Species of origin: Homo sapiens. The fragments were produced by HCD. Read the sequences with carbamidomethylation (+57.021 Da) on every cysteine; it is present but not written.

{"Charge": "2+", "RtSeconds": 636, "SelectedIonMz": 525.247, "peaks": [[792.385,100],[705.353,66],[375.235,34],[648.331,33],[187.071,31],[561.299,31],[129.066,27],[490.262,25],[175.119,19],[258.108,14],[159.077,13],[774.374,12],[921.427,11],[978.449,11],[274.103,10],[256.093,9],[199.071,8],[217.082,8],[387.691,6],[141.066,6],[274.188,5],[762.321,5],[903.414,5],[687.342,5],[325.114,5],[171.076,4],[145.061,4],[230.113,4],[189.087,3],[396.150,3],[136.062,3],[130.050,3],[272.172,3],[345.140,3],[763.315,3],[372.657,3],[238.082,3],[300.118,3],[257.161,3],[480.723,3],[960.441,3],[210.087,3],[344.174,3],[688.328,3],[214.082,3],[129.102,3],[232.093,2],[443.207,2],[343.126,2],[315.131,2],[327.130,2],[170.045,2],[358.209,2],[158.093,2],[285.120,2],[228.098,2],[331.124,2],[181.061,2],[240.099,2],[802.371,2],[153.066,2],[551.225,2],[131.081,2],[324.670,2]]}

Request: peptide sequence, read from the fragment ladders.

The neutral mass is 1048.479 Da for the 2+ precursor at m/z 525.247.

Reading from the C-terminal end, the y series starts at water plus a proton (19.018):
y1 175.119: +156.101 = R
y2 274.188: +99.069 = V
y3 375.235: +101.047 = T
y4 490.262: +115.027 = D
y5 561.299: +71.037 = A
y6 648.331: +87.032 = S
y7 705.353: +57.022 = G
y8 792.385: +87.032 = S
y9 921.427: +129.042 = E
y10 978.449: +57.022 = G
End of the y ladder to MH+: 71.04 = A

For the b series, read from the N-terminus and start from a proton (1.007):
b ion 129.066: +128.059 = a gap that could be Q, or A + G
b ion 258.108: +129.042 = E
b ion 345.140: +87.032 = S

The matched sequence, AGESGSADTVR, has a theoretical mass of 1048.479 Da.

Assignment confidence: secure
Interpreted peaks: 792.385 [y8] | 705.353 [y7] | 375.235 [y3] | 648.331 [y6] | 187.071 [internal-GE] | 561.299 [y5] | 129.066 [b2] | 490.262 [y4] | 175.119 [y1] | 258.108 [b3] | 159.077 [internal-SA] | 774.374 [y8-H2O] | 921.427 [y9] | 978.449 [y10] | 274.103 [internal-GES] | 256.093 [internal-GES-H2O] | 199.071 [internal-ES-H2O] | 217.082 [internal-ES] | 387.691 [y8-H2O++] | 141.066 [internal-SA-H2O] | 274.188 [y2] | 903.414 [y9-H2O] | 687.342 [y7-H2O] | 145.061 [internal-SG] | 230.113 [a3] | 189.087 [internal-ES-CO] | 345.140 [b4] | 257.161 [y2-NH3] | 480.723 [y10-H2O++] | 960.441 [y10-H2O] | 344.174 [y7-H2O++] | 688.328 [y7-NH3] | 214.082 [internal-SGS-H2O] | 232.093 [internal-SGS] | 327.130 [b4-H2O] | 358.209 [y3-NH3] | 158.093 [y1-NH3] | 331.124 [internal-GESG] | 240.099 [b3-H2O] | 131.081 [internal-SA-CO] | 324.670 [y6++]